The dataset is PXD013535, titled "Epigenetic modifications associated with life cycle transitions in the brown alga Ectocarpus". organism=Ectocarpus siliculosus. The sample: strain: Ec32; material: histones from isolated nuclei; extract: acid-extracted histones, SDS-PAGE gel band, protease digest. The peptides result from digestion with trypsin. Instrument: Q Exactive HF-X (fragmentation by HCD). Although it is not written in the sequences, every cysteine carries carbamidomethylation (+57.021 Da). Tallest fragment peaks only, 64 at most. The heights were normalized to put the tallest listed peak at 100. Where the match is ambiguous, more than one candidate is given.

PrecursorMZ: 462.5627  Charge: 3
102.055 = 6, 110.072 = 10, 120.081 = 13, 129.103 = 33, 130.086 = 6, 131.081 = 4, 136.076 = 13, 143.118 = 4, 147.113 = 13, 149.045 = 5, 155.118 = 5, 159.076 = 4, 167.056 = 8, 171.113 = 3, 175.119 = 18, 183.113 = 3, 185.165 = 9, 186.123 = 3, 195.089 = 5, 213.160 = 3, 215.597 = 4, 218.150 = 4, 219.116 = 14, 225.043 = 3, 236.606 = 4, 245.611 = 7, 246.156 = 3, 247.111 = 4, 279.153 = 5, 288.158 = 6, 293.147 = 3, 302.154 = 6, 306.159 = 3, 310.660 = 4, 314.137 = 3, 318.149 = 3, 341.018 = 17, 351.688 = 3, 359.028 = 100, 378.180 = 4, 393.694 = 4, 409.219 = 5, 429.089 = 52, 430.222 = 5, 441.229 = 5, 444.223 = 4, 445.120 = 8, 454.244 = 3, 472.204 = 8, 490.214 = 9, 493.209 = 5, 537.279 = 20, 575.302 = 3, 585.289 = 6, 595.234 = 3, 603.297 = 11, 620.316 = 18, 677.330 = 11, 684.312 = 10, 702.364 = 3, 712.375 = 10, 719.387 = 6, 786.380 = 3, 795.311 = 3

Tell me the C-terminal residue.
Arginine (R)

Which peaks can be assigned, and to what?
110.07 (immonium H), 120.08 (immonium F), 175.12 (y(1)), 195.09 (b(2)), 236.61 (b(5)-H2O²⁺), 245.61 (b(5)²⁺), 293.15 (b(6)-H2O²⁺), 302.15 (b(6)²⁺), 314.14 (b(3)-H2O), 351.69 (b(7)²⁺), 409.22 (y(3)), 441.23 (prec-CH4SO³⁺), 472.20 (b(5)-H2O), 490.21 (b(5)), 537.28 (y(5)), 575.30 (a(6)), 585.29 (b(6)-H2O), 603.30 (b(6)), 620.32 (y(6)-CH4SO), 684.31 (y(6)), 702.36 (b(7)), 719.39 (y(7)-CH4SO)

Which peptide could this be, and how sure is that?
HGHGTIVM[Oxidation]GASFR
Probability: 99%

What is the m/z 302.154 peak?
Peak at m/z 302.154, assigned b(6)²⁺: the first 6 residues (HGHGTI), charge 2+.